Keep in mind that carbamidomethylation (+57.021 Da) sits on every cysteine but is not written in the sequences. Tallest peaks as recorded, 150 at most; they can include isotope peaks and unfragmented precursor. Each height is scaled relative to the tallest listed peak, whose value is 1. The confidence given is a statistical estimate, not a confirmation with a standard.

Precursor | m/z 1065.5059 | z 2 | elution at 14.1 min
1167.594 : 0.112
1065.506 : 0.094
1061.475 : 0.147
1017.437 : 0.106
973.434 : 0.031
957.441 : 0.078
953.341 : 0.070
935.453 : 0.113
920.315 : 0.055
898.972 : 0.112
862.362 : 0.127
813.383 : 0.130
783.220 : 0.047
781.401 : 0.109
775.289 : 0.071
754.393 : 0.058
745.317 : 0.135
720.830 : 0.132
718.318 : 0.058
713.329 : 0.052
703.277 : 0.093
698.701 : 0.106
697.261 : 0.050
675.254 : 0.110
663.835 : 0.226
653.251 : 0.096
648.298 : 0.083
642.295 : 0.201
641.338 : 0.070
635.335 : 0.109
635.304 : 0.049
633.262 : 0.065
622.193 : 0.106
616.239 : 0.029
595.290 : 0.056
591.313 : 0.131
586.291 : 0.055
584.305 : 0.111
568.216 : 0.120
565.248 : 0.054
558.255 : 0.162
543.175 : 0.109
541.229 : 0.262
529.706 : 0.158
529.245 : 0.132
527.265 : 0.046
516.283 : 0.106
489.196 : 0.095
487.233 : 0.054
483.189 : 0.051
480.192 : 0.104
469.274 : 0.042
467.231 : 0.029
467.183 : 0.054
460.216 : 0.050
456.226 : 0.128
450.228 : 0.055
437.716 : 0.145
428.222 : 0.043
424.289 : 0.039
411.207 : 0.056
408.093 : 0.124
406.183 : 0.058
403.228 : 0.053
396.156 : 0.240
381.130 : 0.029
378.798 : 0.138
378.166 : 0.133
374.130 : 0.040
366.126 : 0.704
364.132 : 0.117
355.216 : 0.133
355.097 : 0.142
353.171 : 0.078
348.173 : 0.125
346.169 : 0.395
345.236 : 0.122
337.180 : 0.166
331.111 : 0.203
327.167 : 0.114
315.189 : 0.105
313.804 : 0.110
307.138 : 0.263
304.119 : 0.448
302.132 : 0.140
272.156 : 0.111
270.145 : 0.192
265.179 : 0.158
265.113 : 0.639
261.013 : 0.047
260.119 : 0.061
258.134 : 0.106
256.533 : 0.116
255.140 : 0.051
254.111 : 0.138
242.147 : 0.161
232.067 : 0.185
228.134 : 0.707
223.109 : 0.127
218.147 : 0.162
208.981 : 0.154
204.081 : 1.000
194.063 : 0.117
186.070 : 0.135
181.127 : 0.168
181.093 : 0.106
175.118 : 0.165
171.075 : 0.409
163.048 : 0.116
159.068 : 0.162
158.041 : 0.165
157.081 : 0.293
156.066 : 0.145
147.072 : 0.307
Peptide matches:
1) LQLNNLRAEDTGTYYCAK - 0.90
Modifications: only the fixed ones; Calculated mass: 2129.0212 Da; Error: -11.2 ppm; Matched intensity: 7%; Measured neutral mass: 2128.997 Da; Order not fixed by the main ion series: L1-Q2, L3-N4, N5-D10, G12-Y14, Y15-C16, A17-K18
What each peak is: y4 at 541.229 | y2 at 218.147 | b2 at 242.147 | y7 at 862.362 | b10 at 1167.594 | b10 2+ at 584.305 | precursor 2+ at 1065.506 | b4 at 469.274

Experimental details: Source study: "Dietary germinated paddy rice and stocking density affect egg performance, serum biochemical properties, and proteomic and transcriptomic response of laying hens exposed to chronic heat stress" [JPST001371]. Sample species: Gallus gallus. Proteins were digested with trypsin.